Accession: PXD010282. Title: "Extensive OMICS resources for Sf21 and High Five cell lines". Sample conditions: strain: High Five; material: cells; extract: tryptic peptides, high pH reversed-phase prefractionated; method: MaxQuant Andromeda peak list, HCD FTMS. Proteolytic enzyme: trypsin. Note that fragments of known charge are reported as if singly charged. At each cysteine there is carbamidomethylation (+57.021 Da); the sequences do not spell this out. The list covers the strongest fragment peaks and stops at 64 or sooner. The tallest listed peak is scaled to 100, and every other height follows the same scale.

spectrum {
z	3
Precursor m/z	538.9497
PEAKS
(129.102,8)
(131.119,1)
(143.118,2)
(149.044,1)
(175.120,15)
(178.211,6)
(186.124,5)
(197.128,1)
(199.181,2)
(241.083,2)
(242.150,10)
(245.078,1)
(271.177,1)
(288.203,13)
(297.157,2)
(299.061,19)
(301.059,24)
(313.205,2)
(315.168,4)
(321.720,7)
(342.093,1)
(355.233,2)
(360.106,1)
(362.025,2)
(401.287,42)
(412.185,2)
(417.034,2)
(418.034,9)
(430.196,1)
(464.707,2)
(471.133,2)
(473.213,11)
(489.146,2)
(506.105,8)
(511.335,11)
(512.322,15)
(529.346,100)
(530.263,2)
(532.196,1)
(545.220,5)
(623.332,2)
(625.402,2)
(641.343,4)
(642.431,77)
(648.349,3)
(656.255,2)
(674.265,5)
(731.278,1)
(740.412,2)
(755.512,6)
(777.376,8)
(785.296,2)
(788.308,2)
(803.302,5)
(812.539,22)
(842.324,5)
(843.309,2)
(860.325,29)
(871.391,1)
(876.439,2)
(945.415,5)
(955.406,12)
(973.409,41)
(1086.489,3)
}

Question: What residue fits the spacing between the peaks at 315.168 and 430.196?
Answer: It works out to 115.028, which fits asparagine (N) with deamidation (residue mass 115.027).

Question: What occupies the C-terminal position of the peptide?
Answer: The residue is arginine (R).

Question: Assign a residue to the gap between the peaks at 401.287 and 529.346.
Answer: Delta = 128.059; match: glutamine (Q) (residue mass 128.059).

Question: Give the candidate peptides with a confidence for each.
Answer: GKEN(deam)DEEGLLQILR [99%]

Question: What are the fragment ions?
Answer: y1 at 175.12; b2 at 186.12; LQ internal at 242.15; EN(deam) internal at 245.08; y2-NH3 at 271.18; y2 at 288.20; b3-H2O at 297.16; y5-NH3^2 at 313.21; b3 at 315.17; y5^2 at 321.72; EN(deam)D-H2O internal at 342.09; LLQ internal at 355.23; EN(deam)D internal at 360.11; y3 at 401.29; b4-H2O at 412.19; b4 at 430.20; EN(deam)DE internal at 489.15; y4-H2O at 511.34; y4-NH3 at 512.32; y4 at 529.35; b5 at 545.22; y5-NH3 at 625.40; y5 at 642.43; b6-H2O at 656.26; b6 at 674.27; y6 at 755.51; b7-H2O at 785.30; b7 at 803.30; y7 at 812.54; b8-H2O at 842.32; b8-NH3 at 843.31; b8 at 860.33; a9 at 945.42; b9-H2O at 955.41; b9 at 973.41; b10 at 1086.49

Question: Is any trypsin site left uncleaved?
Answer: 1, namely after K2.

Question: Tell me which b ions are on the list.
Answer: b2, b3, b4, b5, b6, b7, b8, b9 and b10.

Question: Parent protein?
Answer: Leucine-rich PPR motif-containing protein, mitochondrial (LOC113497831, A0A7E5VYJ3, Trichoplusia ni), residues 427 to 440.

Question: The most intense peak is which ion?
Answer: mz=529.346; ion=y4; description=the last 4 residues (QILR), charge 1+